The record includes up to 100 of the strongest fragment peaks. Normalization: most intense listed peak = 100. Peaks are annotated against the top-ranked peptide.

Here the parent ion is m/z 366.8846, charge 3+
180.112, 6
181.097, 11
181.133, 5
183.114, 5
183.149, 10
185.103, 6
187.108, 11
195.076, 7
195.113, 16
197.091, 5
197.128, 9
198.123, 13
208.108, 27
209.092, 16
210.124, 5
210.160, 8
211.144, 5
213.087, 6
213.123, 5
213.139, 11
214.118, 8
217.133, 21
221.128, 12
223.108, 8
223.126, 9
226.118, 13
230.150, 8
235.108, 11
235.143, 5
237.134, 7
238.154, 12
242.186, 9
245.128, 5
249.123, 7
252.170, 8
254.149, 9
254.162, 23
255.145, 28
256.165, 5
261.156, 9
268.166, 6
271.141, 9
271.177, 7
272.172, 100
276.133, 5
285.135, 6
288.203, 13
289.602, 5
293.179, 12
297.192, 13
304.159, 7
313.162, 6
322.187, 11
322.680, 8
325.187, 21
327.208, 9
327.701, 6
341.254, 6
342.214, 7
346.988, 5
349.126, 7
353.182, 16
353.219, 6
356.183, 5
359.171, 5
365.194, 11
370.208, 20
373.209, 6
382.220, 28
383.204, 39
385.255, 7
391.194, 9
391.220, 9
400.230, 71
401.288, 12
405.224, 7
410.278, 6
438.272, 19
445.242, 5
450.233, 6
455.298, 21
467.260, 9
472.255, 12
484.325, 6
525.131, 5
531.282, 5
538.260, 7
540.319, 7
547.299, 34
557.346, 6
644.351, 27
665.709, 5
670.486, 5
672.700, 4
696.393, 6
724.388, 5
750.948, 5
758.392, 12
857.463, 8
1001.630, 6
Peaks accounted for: 272.172 = y2 +PR; 400.230 = y3 +Q; 547.299 = y4 +F; 644.351 = y5 +P; 322.680 = y5++; 758.392 = y6 +N; 857.463 = y7 +V; 242.186 = b2 +IK; 341.254 = b3 +V; 455.298 = b4 +N; 254.162 = y2-H2O; 255.145 = y2-NH3; 382.220 = y3-H2O; 383.204 = y3-NH3; 438.272 = b4-NH3; 268.166 = b5-NH3++; 342.214 = internal-KVN; 359.171 = internal-NPF
Putative IDs:
  IKVNPFQPR, confident
Calculated mass: 1097.6346 Da
Mass error: -2.4 ppm
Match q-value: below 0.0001
Protein match: Partitioning protein, ParB family (CT1851, Q8KBD7)
Protein positions: 44-52
Taxon: Chlorobaculum tepidum
Order not shown by the fragments: I1-K2, P8-R9

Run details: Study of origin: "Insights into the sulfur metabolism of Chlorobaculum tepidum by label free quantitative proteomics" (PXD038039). Species of origin: Chlorobaculum tepidum TLS. Sample conditions: material: whole cell lysate; time: 20 hours post incubation. Enzyme used for proteolysis: trypsin. Fragmentation technique: HCD.